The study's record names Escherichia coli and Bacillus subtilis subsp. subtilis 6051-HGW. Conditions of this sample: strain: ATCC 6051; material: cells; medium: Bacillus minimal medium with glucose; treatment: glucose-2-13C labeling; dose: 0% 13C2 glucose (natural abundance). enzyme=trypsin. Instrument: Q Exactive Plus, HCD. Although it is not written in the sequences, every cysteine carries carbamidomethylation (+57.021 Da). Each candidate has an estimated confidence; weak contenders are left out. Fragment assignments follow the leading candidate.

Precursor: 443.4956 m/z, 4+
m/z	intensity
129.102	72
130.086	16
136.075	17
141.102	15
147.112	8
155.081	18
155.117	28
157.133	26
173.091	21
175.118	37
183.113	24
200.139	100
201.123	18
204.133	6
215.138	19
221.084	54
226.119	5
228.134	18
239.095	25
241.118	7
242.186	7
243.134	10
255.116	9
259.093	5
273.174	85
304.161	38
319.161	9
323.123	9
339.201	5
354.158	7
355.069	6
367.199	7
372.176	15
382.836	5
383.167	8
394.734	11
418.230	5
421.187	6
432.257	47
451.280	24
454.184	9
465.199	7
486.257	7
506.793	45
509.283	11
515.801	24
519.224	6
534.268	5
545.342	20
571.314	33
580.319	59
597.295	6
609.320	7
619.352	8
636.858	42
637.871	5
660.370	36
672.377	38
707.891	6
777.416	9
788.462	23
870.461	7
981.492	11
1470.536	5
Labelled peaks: 175.118 is y1 +R | 304.161 is y2 +E | 432.257 is y3 +K | 545.342 is y4 +I | 273.174 is y4^2+ | 660.370 is y5 +D | 788.462 is y6 +K | 394.734 is y6^2+ | 451.280 is y7^2+ +L | 515.801 is y8^2+ +E | 580.319 is y9^2+ +E | 636.858 is y10^2+ +L | 672.377 is y11^2+ +A | 707.891 is y12^2+ +A | 228.134 is b2 +NI | 506.793 is y8-H2O^2+ | 571.314 is y9-H2O^2+ | 200.139 is a2 | 215.138 is IE-CO internal | 242.186 is LK internal | 243.134 is IE internal | 259.093 is EE internal | 372.176 is LEE internal | 486.257 is ELKD internal
Peptide matches:
1) NIEAALEELKDIKER, high, 99%
Chemical formula: C76H131N21O27 | Calculated monoisotopic mass: 1769.9523 Da | Intensity explained: 59% | Backbone bonds with an ion: 13 of 14 | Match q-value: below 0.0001 | From protein: Immunity 70 family protein (P5633_05905, A0A0D1J0W7) | Protein positions: 56-70 | Precursor neutral mass: 1769.953 Da | Residues the ladder does not order: N1-I2